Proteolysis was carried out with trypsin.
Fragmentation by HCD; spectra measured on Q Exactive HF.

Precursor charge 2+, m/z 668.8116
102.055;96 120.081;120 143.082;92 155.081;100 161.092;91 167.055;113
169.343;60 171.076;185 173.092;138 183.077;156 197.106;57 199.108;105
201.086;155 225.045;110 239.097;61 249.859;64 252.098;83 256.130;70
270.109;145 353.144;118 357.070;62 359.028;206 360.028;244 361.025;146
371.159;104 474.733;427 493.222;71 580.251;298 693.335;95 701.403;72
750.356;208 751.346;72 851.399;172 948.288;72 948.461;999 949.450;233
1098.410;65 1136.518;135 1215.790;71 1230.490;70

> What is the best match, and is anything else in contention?
EASTPTGISASC(+57.02)R
Chance of being right: 0.99
Next best: -

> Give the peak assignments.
[(493.22, "y4"), (580.25, "y5"), (693.34, "y6"), (750.36, "y7"), (851.40, "y8"), (948.46, "y9"), (474.73, "y9 2+"), (1136.52, "y11"), (201.09, "b2"), (183.08, "b2-H2O"), (270.11, "b3-H2O"), (371.16, "b4-H2O"), (102.06, "a1"), (173.09, "a2"), (199.11, "int(TP)"), (256.13, "int(PTG)")]